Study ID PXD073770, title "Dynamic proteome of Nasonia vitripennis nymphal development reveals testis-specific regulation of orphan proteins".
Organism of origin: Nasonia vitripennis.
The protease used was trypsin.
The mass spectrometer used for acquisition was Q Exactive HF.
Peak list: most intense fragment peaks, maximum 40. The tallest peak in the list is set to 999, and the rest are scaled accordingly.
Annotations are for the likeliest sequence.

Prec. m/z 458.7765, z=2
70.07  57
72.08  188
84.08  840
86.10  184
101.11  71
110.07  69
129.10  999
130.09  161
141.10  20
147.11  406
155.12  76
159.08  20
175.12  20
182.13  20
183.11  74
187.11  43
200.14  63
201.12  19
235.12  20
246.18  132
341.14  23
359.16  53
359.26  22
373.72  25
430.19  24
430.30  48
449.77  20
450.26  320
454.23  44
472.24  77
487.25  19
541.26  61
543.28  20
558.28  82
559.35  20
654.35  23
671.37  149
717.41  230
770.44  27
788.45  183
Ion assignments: 147.11: y1 +K, 246.18: y2 +V, 359.26: y3 +L, 430.30: y4 +A, 559.35: y5 +E, 717.41: y7 +SA, 788.45: y8 +A, 200.14: b2 +KA, 487.25: b5 +SAE, 558.28: b6 +A, 671.37: b7 +L, 770.44: b8 +V, 129.10: y1-H2O, 130.09: y1-NH3, 182.13: b2-H2O, 183.11: b2-NH3, 541.26: b6-NH3, 654.35: b7-NH3, 101.11: a1, 449.77: prec-H2O++, 450.26: prec-NH3++, 159.08: int(AS), 359.16: int(ASAE), 72.08: immonium V, 84.08: immonium K-NH3, 86.10: immonium L/I
Rank 1: KASAEALVK
Confidence in the match: secure
Close rivals: none found
Share of listed intensity explained: 89% | Bond coverage: 7 of 8 | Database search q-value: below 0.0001 | Protein: Apolipophorins (100120378, A0A7M7G5E8) | Location: 1051-1059 | Taxon: Nasonia vitripennis | Residues the ladder does not order: S3-A4